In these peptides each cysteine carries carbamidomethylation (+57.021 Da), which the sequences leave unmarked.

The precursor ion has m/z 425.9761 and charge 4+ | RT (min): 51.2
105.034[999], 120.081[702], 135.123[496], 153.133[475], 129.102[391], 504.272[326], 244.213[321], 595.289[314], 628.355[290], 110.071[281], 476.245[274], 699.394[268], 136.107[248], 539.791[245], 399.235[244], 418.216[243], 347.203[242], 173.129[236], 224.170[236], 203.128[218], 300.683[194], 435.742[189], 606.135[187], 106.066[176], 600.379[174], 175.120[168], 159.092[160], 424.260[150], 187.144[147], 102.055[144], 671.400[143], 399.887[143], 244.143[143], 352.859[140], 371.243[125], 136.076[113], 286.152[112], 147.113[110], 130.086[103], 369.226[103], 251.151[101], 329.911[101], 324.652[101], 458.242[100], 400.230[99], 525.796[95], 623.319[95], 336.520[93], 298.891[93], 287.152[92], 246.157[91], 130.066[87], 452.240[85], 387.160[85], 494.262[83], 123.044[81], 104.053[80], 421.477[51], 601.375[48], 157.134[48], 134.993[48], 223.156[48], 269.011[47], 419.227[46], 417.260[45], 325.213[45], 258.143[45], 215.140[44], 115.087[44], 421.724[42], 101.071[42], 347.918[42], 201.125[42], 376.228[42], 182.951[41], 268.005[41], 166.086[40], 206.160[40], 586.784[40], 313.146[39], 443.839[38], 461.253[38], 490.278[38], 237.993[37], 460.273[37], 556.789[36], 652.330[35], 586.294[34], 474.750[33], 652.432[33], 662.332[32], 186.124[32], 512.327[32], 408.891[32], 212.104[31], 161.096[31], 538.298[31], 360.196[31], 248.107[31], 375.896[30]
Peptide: REILSDRHAFETAR (prob. 99%)
Chemical formula: C72H117N25O23
Cleavages seen: 11 of 13
Taxon: Homo sapiens
Explained peaks: 120.081 -> immonium F; 504.272 -> b8(2+); 595.289 -> y10(2+); 110.071 -> immonium H; 476.245 -> y4; 539.791 -> b9(2+); 399.235 -> b3; 347.203 -> y3; 435.742 -> b7(2+); 175.120 -> y1; 102.055 -> immonium E; 371.243 -> a3; 286.152 -> b2; 458.242 -> y4-H2O; 623.319 -> y5; 336.520 -> b8(3+); 246.157 -> y2; 452.240 -> b11(3+); 494.262 -> y8(2+); 421.477 -> parent-H2O(4+); 421.724 -> parent-NH3(4+); 586.784 -> y10-NH3(2+); 586.294 -> y10-H2O(2+); 512.327 -> b4; 360.196 -> b9(3+)

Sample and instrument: Sample: Homo sapiens. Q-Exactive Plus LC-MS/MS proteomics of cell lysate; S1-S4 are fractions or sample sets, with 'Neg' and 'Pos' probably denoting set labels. enzyme=trypsin. The technique used to fragment the peptides was HCD.